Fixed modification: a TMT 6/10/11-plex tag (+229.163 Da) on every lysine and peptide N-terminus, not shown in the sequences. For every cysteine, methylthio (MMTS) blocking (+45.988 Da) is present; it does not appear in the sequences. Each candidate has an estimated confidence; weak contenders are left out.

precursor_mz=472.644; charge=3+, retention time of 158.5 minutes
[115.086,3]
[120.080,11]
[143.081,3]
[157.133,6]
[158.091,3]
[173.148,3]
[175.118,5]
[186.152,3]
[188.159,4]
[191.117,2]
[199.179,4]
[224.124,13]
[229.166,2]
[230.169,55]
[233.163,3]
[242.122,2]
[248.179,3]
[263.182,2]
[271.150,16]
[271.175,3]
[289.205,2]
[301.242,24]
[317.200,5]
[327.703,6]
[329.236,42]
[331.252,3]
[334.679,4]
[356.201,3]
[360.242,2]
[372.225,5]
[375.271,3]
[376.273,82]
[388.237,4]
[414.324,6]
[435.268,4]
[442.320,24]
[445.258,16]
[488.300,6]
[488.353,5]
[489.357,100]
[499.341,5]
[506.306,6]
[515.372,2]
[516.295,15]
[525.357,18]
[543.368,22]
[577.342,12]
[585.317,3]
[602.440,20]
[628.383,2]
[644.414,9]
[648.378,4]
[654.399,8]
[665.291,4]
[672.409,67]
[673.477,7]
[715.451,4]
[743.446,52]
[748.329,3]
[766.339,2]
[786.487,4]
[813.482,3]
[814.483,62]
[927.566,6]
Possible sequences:
  VITEAAILK: very strong
Bond coverage: 8 of 8 | Neutral mass: 1414.910 Da | Order not shown by the fragments: none
Identified fragments:
* 115.086 = internal AA-CO
* 143.081 = internal AA
* 230.169 = cleaved tag
* 301.242 = a1
* 329.236 = b1
* 376.273 = y1
* 414.324 = a2
* 442.320 = b2
* 489.357 = y2
* 515.372 = a3
* 525.357 = b3-H2O
* 543.368 = b3
* 602.440 = y3
* 644.414 = a4
* 654.399 = b4-H2O
* 672.409 = b4
* 673.477 = y4
* 715.451 = a5
* 743.446 = b5
* 786.487 = a6
* 814.483 = b6
* 927.566 = b7

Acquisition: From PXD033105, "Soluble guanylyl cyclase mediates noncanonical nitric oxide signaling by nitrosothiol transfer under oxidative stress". The study covers Mus musculus and Rattus norvegicus. For digestion, trypsin was used. The experiment used Q Exactive HF as its mass spectrometer.